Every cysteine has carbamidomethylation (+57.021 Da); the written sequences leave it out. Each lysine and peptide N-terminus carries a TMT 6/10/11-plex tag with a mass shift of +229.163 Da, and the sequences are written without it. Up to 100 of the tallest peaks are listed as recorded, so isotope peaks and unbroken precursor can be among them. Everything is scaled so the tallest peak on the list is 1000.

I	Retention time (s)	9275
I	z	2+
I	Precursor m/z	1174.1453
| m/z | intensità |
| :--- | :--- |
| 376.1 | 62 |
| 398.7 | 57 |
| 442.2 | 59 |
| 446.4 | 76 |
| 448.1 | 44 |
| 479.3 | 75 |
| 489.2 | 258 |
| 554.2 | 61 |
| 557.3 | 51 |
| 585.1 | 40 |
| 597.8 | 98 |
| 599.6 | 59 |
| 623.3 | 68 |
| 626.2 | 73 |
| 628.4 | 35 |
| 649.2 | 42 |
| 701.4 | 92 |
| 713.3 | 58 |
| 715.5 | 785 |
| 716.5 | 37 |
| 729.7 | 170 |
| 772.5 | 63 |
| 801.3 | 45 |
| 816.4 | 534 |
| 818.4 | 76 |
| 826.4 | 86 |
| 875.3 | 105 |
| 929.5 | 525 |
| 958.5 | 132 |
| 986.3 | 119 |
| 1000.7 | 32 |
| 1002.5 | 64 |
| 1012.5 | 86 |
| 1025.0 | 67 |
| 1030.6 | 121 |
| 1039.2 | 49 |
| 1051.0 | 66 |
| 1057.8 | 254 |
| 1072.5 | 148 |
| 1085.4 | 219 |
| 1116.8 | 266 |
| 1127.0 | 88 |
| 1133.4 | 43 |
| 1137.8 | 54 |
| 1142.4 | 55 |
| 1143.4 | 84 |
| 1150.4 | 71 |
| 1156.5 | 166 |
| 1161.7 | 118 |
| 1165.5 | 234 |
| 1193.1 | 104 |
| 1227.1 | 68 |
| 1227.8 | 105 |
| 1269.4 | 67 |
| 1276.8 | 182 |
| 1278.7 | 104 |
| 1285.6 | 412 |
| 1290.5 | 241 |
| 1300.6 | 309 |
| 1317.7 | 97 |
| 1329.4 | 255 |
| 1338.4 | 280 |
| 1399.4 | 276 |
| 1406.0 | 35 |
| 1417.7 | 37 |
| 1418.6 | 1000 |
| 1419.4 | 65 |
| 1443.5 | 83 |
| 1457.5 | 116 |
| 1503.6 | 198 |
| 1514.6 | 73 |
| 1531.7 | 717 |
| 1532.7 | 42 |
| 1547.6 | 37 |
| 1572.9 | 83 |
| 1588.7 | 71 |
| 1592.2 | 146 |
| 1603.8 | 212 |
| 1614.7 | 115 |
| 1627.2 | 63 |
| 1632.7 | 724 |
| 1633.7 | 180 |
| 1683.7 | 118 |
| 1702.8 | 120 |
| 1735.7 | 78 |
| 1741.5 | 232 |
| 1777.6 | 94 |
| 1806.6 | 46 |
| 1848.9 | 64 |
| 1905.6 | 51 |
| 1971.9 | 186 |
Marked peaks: [(376.1, "y1"), (489.2, "y2"), (715.5, "y4"), (816.4, "y5"), (1057.8, "y7"), (1317.7, "y9"), (1603.8, "y12"), (1848.9, "y14"), (442.2, "b2"), (801.3, "b6"), (1290.5, "b10"), (1531.7, "b12"), (1632.7, "b13"), (1971.9, "b16"), (1012.5, "b8-H2O"), (1143.4, "b9-H2O"), (1514.6, "b12-NH3"), (1614.7, "b13-H2O"), (1002.5, "a8"), (1133.4, "a9"), (929.5, "y6 or b7"), (1418.6, "y10 or b11"), (1532.7, "b12 isotope"), (1633.7, "b13 isotope")]
ID: VIGNMGQTMEQLTPELK, 99%
Calculated mass: 2346.2693 Da
Mass error: +2.9 ppm
Matched intensity: 47%
Bond coverage: 10 of 16
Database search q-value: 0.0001
Species: Homo sapiens
Measured neutral mass: 2346.276 Da
Order not fixed by the main ion series: V1-I2, N4-M5, Q7-T8, M9-E10, Q11-L12, P14-E15

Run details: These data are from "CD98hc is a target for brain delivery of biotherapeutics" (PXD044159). Taxon: Homo sapiens. Protease: trypsin. Acquisition details: instrument Orbitrap Fusion, fragmentation CID. Fragment m/z values are accurate only to about 0.5.